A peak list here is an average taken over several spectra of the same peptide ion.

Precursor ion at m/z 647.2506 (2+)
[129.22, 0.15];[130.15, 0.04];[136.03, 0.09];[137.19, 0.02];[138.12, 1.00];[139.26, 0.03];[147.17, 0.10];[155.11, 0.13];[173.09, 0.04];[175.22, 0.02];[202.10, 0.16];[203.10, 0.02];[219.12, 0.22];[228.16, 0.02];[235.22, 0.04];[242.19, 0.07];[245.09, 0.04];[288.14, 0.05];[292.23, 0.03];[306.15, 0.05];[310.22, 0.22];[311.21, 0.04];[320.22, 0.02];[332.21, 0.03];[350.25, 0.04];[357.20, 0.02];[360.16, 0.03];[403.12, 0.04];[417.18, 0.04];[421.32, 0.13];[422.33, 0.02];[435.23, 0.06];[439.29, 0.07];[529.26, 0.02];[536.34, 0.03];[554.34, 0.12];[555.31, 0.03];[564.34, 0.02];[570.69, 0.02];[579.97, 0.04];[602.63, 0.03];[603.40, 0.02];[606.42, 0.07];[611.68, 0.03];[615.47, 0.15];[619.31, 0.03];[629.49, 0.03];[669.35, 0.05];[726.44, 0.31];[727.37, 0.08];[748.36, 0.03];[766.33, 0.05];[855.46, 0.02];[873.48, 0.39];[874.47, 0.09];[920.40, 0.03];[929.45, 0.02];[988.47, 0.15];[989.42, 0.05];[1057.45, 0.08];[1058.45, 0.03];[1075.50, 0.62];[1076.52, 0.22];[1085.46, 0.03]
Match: AM(+15.99)SDFGDDEYK, firm
Stretches of unproven order: A1-M2
Annotated peaks: 129.22 y1-H2O, 136.03 immonium Y, 147.17 y1, 202.10 b2-NH3, 219.12 b2, 288.14 b3-H2O, 292.23 y2-H2O, 306.15 b3, 310.22 y2, 403.12 b4-H2O, 421.32 y3-H2O or b4, 439.29 y3, 536.34 y4-H2O, 554.34 y4, 555.31 y4 isotope, 669.35 y5, 726.44 y6, 727.37 y6 isotope, 873.48 y7, 874.47 y7 isotope, 988.47 y8, 989.42 y8 isotope, 1057.45 y9-H2O, 1075.50 y9, 1076.52 y9 isotope

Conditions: Organism(s): Zea mays. The technique used to fragment the peptides was HCD. Low-resolution MS/MS; allow 0.5 m/z on fragment masses.